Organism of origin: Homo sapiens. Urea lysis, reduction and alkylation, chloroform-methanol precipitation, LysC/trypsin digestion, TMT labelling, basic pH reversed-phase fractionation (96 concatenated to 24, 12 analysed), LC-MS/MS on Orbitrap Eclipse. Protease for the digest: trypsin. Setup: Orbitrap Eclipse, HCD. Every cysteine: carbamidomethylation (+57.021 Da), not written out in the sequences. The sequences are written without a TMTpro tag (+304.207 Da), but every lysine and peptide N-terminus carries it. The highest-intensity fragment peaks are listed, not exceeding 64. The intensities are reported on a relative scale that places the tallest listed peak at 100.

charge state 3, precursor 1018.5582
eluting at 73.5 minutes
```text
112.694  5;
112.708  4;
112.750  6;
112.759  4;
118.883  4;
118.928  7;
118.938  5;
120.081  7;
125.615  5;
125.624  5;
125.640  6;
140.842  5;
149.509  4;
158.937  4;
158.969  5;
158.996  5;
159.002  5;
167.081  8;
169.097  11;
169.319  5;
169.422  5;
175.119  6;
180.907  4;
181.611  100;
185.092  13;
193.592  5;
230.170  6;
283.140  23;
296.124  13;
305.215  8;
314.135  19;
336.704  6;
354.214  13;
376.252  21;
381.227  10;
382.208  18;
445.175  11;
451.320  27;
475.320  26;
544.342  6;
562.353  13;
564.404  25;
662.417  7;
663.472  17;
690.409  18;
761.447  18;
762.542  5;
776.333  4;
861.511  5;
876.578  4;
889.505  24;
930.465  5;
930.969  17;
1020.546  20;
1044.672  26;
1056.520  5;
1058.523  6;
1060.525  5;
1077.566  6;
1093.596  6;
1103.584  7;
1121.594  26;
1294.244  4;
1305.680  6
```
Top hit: AVSQAQMTPSPSEMFIPANVVLK
Probability: 99%
Modified residues: only the fixed ones
Share of listed intensity explained: 60%
Bond coverage: 15 of 22
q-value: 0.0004
Source protein: Protein Hikeshi (HIKESHI, Q53FT3)
Observed mass: 3052.653 Da
Peptide ends: one end was not made by the enzyme
Order not shown by the fragments: P9-S10, P11-I16, P17-A18
Labelled peaks:
```text
112.694  5 (?);
112.708  4 (?);
112.750  6 (?);
112.759  4 (?);
118.883  4 (?);
118.928  7 (?);
118.938  5 (?);
120.081  7 (immonium F);
125.615  5 (?);
125.624  5 (?);
125.640  6 (?);
140.842  5 (?);
149.509  4 (?);
158.937  4 (?);
158.969  5 (?);
158.996  5 (?);
159.002  5 (?);
167.081  8 (internal-PS-H2O);
169.097  11 (internal-PA);
169.319  5 (?);
169.422  5 (?);
175.119  6 (?);
180.907  4 (?);
181.611  100 (?);
185.092  13 (internal-PS);
193.592  5 (?);
230.170  6 (?);
283.140  23 (internal-PAN);
296.124  13 (internal-PSE-H2O);
305.215  8 (tag ion);
314.135  19 (internal-PSE);
336.704  6 (?);
354.214  13 (?);
376.252  21 (b1);
381.227  10 (?);
382.208  18 (internal-PANV);
445.175  11 (internal-PSEM);
451.320  27 (y1);
475.320  26 (b2);
544.342  6 (b3-H2O);
562.353  13 (b3);
564.404  25 (y2);
662.417  7 (a4);
663.472  17 (y3);
690.409  18 (b4);
761.447  18 (b5);
762.542  5 (y4);
776.333  4 (?);
861.511  5 (a6);
876.578  4 (y5);
889.505  24 (b6);
930.465  5 (?);
930.969  17 (?);
1020.546  20 (b7);
1044.672  26 (y7);
1056.520  5 (?);
1058.523  6 (?);
1060.525  5 (?);
1077.566  6 (?);
1093.596  6 (a8);
1103.584  7 (b8-H2O);
1121.594  26 (b8);
1294.244  4 (?);
1305.680  6 (b10)
```